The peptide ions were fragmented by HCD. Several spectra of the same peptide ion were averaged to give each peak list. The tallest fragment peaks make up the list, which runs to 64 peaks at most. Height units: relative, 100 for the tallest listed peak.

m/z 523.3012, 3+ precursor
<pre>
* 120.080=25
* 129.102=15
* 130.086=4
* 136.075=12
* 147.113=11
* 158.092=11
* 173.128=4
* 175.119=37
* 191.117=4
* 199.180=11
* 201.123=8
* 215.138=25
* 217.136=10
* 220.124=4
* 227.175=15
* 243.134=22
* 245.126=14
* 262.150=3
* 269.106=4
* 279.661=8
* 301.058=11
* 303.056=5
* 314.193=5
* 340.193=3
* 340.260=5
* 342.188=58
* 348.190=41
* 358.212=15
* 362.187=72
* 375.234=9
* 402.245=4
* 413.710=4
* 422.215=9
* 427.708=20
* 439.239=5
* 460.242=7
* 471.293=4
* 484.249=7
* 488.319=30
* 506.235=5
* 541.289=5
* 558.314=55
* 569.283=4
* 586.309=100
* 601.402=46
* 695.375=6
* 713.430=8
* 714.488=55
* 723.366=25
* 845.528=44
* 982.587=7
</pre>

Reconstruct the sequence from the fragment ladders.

With a charge of 3+, the precursor at m/z 523.3012 amounts to 1566.882 Da as a neutral molecule.

y-ion series, C-terminus onward, starting at 19.018 (water plus a proton):
y1 175.119: +156.101 = R
y2 262.150: +87.031 = S
y3 375.234: +113.084 = L/I
y4 488.319: +113.085 = L/I
y5 601.402: +113.083 = L/I
y6 714.488: +113.086 = L/I
y7 845.528: +131.040 = M
y8 982.587: +137.059 = H
Remaining mass between the last y ion and MH+: 585.30 = residues left unassigned

Take a proton (1.007) as the start and read the b series from the N-terminus:
b? 342.188: +341.181 = residues left unassigned
b? 439.239: +97.051 = P
b? 586.309: +147.070 = F
b? 723.366: +137.057 = H

Partial sequence: {341.181}PFHMLLLLSR. Leu and Ile weigh the same, so both are written L.

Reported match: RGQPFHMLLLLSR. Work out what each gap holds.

341.181: RGQ, 341.181 by calculation
Peptide mass: 1566.882 Da (calculated).

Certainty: near certain
Fragment assignments: 586.31: b5, 362.19: b6++, 342.19: b3, 558.31: a5, 714.49: y6, 601.40: y5, 845.53: y7, 175.12: y1, 488.32: y4, 723.37: b6, 120.08: immonium F, 427.71: b7++, 358.21: y3-NH3, 227.18: LL internal, 245.13: y2-NH3, 158.09: y1-NH3, 199.18: LL-CO internal, 375.23: y3, 422.22: b4-NH3, 201.12: LS internal, 484.25: b8++, 982.59: y8, 695.38: a6, 340.26: LLL internal, 439.24: b4, 314.19: a3, 471.29: y4-NH3, 220.12: b4++, 269.11: HM internal, 173.13: LS-CO internal, 569.28: b5-NH3, 262.15: y2